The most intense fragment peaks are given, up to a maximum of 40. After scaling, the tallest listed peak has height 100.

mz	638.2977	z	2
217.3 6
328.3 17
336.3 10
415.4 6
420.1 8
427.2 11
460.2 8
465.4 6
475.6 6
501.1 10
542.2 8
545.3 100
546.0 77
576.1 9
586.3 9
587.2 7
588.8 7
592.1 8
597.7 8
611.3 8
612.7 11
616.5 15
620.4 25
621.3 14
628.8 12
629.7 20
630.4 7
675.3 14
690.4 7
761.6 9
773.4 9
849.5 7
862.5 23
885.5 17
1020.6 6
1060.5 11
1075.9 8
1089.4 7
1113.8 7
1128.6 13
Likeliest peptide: VSPMGNPAMPM[+15.9949]K
How sure: 75%
Lower-ranked matches: VSPMGNPAM[+15.9949]PMK (10%)
These differ only in where the modification sits.
Peak annotations for the first candidate:
| m/z | ion |
|---|---|
| 545.3 | y10++ |
| 885.5 | b9 |
| 576.1 | y5-NH3 |
| 586.3 | b6 |
| 588.8 | y11++ |
| 690.4 | y6 |
| 1089.4 | y10 |
| 415.4 | b4 |

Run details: Species in the dataset: Bathymodiolus thermophilus and Bathymodiolus azoricus. Sample conditions: material: gill tissue. Protease used: trypsin. Expect fragment mass errors of up to 0.5 m/z.